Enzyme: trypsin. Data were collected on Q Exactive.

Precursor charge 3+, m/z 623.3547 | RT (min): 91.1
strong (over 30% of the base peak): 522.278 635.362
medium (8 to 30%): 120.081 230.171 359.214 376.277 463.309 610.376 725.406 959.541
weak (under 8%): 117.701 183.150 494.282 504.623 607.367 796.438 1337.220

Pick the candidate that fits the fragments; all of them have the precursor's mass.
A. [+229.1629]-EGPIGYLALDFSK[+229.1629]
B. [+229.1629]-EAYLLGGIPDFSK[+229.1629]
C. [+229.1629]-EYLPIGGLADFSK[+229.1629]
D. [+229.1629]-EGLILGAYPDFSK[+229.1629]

Choice C ([+229.1629]-EYLPIGGLADFSK[+229.1629]). Per candidate, the matched b and y ions number 6 for A, 5 for B, 9 for C and 5 for D.

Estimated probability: 99%
Ion assignments:
- imm. F, 120.081
- tag ion, 230.171
- b1, 359.214
- y1, 376.277
- y2, 463.309
- a2, 494.282
- b2, 522.278
- a3, 607.367
- y3, 610.376
- b3, 635.362
- y4, 725.406
- y5, 796.438
- b7, 959.541